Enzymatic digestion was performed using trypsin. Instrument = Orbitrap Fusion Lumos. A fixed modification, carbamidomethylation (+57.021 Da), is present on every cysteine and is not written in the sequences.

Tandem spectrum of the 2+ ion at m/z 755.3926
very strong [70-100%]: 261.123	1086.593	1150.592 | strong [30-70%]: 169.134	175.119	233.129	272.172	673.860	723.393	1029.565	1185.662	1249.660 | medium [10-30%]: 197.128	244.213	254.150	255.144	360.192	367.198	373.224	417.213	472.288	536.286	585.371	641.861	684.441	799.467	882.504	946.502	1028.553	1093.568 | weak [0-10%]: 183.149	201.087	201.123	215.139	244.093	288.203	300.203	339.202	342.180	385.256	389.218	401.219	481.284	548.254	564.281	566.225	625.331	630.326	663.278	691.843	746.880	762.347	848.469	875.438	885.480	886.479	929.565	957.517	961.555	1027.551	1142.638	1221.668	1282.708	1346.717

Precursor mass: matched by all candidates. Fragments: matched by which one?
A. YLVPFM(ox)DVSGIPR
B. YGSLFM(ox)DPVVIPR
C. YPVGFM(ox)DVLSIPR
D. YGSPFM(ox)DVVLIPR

Answer: C, YPVGFM(ox)DVLSIPR. Totals of matched b and y ions: 5 for A, 5 for B, 18 for C and 5 for D.

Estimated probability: 99%
Annotated peaks:
y1: 175.119
y2: 272.172
y3: 385.256
y4: 472.288
y5: 585.371
y6: 684.441
y7: 799.467
y8: 946.502
y9: 1093.568
y10: 1150.592
y11: 1249.660
y11++: 625.331
y12: 1346.717
y12++: 673.860
b2: 261.123
b3: 360.192
b4: 417.213
b5: 564.281
y2-NH3: 255.144
y8-CH4SO: 882.504
y10-CH4SO: 1086.593
y11-CH4SO: 1185.662
y12-CH4SO: 1282.708
y12-CH4SO++: 641.861
b3-H2O: 342.180
b7-CH4SO: 762.347
a2: 233.129
a4: 389.218
a5: 536.286
p-CH4SO++: 723.393
p-NH3++: 746.880
internal PV-CO: 169.134
internal PV: 197.128
internal LS: 201.123
internal PVG: 254.150
internal PVGF: 401.219
internal PVGFM(ox): 548.254
internal PVGFM(ox)D: 663.278